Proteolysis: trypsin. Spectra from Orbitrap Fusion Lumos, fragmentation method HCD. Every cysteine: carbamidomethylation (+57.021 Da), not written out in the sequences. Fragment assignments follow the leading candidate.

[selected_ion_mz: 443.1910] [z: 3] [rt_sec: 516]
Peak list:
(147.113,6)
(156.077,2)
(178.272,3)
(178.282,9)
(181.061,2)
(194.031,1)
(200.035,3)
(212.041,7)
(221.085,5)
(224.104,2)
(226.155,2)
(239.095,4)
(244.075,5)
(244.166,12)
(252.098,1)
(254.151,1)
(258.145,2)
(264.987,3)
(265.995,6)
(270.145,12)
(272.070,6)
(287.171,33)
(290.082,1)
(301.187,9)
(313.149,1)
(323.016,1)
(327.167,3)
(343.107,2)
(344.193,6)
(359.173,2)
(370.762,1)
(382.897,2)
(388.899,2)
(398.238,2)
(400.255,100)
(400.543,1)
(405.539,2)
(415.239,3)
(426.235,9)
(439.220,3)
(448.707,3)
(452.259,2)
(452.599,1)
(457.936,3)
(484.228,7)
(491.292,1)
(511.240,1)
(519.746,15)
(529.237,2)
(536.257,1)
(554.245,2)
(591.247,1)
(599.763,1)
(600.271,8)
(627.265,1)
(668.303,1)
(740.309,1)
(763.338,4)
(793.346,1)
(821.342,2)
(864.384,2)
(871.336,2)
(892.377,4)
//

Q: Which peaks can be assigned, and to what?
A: y1 +K (147.113), y3 +YE (439.220), y4 +D (554.245), y6 +GE (740.309), y7 2+ +R (448.707), y8 2+ +A (484.228), y9 2+ +A (519.746), y10 2+ +C (599.763), b2 +EC (290.082), y2-H2O (258.145), y10-NH3 2+ (591.247), b2-H2O (272.070), b3-H2O (343.107), b6-H2O (627.265), b8-H2O (871.336)

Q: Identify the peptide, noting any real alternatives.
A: {"ECAARGEDYEK": 0.99}